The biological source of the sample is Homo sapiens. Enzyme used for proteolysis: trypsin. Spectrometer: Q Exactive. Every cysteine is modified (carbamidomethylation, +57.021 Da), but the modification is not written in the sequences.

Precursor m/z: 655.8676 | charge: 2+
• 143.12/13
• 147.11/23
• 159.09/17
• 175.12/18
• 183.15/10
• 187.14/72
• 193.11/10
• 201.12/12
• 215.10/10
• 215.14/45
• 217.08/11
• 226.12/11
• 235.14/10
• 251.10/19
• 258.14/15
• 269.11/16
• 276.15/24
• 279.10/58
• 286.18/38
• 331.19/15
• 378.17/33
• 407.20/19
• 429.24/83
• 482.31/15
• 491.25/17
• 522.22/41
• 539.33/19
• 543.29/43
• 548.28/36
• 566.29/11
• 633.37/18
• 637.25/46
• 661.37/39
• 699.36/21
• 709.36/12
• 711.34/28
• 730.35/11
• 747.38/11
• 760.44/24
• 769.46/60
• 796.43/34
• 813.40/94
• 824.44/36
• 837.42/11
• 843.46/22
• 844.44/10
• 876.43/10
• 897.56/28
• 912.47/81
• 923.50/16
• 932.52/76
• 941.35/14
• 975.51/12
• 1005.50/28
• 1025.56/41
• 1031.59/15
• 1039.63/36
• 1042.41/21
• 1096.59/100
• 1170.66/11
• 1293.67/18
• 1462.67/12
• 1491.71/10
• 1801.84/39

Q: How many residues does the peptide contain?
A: Peptide length = 12 residues.

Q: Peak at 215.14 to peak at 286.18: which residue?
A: Spacing 71.04 -> alanine (A), residue mass 71.04.

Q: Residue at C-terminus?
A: Arginine, written R.

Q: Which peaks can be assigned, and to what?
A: 175.12 y1, 482.31 y4, 539.33 y5, 699.36 y6, 813.40 y7, 912.47 y8, 1025.56 y9, 1096.59 y10, 215.14 b2, 286.18 b3, 187.14 a2

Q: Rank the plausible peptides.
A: TIALVNCGPPLR
Probability: 99%